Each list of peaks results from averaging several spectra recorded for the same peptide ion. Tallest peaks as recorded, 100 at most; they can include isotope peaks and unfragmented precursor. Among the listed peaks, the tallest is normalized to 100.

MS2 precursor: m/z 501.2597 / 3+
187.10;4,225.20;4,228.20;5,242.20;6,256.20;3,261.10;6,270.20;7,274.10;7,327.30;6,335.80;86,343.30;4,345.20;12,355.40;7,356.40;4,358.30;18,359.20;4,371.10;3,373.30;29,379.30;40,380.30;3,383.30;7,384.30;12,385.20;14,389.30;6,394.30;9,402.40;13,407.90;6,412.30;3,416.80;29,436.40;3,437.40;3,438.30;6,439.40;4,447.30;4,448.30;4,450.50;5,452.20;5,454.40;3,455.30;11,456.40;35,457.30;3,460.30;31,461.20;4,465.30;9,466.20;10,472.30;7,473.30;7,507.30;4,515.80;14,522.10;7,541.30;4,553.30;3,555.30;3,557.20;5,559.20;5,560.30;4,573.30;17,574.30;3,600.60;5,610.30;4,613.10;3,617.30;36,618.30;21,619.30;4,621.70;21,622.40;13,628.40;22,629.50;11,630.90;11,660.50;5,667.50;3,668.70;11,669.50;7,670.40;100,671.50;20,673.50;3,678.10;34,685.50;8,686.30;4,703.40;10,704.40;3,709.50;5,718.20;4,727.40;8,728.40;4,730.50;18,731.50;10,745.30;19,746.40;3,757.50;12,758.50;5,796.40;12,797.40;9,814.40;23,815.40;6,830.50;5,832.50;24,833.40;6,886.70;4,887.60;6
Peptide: IQTESWSPLAQGGK (confidence 99%)
Calculated mass: 1500.7573 Da
Share of listed intensity explained: 52%
Backbone bonds with an ion: 11 of 13
Order not shown by the fragments: I1-Q2
Identified fragments:
261.10 → y3
389.30 → y4
460.30 → y5
573.30 → y6
670.40 → y7
335.80 → y7^2+
757.50 → y8
379.30 → y8^2+
515.80 → y10^2+
630.90 → y12^2+
242.20 → b2
343.30 → b3
559.20 → b5
745.30 → b6
832.50 → b7
416.80 → b7^2+
465.30 → b8^2+
678.10 → b13^2+
455.30 → b4-NH3
814.40 → b7-H2O
456.40 → b8-H2O^2+
621.70 → b11^2+ or y12-H2O^2+
461.20 → y5 iso1
574.30 → y6 iso1
671.50 → y7 iso1
746.40 → b6 iso1
758.50 → y8 iso1
815.40 → b7-H2O iso1
833.40 → b7 iso1

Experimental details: The sample under study is from Escherichia coli. For these spectra the fragmentation method was CID. Fragments were measured at unit resolution, so match them within 0.5 m/z.